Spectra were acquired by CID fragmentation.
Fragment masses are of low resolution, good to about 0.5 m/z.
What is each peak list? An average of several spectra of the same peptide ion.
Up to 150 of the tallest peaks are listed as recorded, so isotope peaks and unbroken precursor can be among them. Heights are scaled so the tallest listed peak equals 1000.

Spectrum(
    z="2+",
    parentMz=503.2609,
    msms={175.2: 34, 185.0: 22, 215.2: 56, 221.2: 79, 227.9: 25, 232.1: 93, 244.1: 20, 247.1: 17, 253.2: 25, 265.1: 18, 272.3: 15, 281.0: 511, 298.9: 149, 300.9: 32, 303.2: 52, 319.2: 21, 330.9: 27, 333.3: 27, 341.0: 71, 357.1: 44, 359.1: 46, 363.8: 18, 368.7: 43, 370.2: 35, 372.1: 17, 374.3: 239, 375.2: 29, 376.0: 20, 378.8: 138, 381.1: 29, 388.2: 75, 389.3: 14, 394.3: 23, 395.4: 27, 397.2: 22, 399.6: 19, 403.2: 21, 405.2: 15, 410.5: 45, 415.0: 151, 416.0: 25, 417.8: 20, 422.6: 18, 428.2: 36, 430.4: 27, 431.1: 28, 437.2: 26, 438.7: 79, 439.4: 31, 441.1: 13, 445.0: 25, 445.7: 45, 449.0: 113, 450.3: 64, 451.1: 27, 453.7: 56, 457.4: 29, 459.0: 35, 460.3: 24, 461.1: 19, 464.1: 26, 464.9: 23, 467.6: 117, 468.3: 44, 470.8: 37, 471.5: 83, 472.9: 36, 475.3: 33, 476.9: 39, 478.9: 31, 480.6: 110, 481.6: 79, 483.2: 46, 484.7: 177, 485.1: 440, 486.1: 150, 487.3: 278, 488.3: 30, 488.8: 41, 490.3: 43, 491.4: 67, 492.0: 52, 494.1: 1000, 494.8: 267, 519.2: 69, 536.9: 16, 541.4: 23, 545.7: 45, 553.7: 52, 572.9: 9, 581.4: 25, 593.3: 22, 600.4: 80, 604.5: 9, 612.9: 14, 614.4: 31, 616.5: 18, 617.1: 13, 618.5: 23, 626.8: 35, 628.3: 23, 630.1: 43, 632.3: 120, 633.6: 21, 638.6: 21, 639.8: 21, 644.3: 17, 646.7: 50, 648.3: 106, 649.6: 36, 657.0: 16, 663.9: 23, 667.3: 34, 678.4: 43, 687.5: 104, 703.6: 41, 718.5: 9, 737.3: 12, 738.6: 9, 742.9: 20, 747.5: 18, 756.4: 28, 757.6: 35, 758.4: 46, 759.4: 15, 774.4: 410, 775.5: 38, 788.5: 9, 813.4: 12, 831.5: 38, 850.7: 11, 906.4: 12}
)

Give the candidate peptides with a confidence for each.
AC(cam)SSLIAQR
Posterior probability: 0.99

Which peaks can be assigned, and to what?
175.2 y1 | 232.1 b2 | 303.2 y2 | 319.2 b3 | 374.3 y3 | 375.2 y3 isotope | 378.8 y7-H2O(2+) | 487.3 y4 | 488.3 y4 isotope | 494.1 p-H2O(2+) | 519.2 b5 | 600.4 y5 | 614.4 b6-H2O | 632.3 b6 | 687.5 y6 | 774.4 y7 | 775.5 y7 isotope | 831.5 b8